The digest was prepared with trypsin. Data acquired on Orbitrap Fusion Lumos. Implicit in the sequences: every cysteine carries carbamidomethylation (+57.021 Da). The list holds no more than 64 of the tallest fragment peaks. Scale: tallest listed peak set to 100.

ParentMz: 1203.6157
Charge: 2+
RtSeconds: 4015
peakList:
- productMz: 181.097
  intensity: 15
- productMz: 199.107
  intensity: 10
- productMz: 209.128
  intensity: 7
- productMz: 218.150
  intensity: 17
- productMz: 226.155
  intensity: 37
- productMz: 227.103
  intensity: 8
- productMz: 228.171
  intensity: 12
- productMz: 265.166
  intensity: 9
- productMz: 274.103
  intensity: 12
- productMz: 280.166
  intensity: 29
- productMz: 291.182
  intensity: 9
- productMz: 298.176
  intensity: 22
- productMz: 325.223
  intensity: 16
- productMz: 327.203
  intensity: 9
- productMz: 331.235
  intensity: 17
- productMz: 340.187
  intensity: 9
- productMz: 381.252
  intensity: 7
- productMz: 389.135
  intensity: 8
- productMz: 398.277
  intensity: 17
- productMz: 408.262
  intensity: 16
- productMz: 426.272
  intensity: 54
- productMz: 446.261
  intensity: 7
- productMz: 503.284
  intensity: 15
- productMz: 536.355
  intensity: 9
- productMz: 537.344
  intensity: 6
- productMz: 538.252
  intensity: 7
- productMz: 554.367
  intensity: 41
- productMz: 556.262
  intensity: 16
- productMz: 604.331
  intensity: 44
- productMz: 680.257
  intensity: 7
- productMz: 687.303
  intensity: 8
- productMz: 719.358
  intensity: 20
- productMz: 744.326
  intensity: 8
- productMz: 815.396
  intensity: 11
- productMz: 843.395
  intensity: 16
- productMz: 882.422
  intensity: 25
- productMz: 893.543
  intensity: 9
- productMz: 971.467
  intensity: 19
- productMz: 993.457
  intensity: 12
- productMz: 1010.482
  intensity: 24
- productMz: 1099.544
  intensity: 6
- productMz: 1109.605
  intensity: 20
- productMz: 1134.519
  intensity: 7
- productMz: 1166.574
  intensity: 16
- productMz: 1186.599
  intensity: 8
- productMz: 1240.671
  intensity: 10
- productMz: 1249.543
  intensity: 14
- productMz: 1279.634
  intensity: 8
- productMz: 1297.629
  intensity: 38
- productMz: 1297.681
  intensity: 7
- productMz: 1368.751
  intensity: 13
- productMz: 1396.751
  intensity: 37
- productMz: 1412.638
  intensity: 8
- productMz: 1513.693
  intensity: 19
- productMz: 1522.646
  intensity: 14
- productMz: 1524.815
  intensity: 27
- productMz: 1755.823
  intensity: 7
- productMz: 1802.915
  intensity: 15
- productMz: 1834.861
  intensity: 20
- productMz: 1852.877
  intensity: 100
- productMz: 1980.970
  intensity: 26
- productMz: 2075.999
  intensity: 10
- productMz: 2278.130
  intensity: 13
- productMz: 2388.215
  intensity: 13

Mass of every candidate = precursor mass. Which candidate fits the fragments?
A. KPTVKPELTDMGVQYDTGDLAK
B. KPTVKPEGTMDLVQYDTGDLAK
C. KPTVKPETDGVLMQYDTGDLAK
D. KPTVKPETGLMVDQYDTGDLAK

(A)

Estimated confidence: 99%
What each peak is: 181.097 int(PT-H2O) | 199.107 int(PT) | 209.128 b2-NH3 | 218.150 y2 | 226.155 b2 | 227.103 int(PE) | 228.171 int(VK) | 274.103 int(DTG) | 280.166 int(PTV-H2O) | 298.176 int(PTV) | 325.223 int(VKP) | 327.203 b3 | 331.235 y3 | 340.187 int(PEL) | 398.277 a4 | 408.262 b4-H2O | 426.272 b4 | 446.261 y4 | 503.284 y5 | 536.355 b5-H2O | 537.344 b5-NH3 | 554.367 b5 | 556.262 int(PELTD) | 604.331 y6 | 687.303 int(PELTDM) | 719.358 y7 | 882.422 y8 | 893.543 b8 | 993.457 y9-NH3 | 1010.482 y9 | 1166.574 y11 | 1240.671 b11 | 1297.681 b12 | 1368.751 a13 | 1396.751 b13 | 1412.638 y13 | 1513.693 y14 | 1524.815 b14 | 1755.823 y16 | 1802.915 b16 | 1834.861 y17-H2O | 1852.877 y17 | 1980.970 y18 | 2075.999 b19 | 2278.130 y21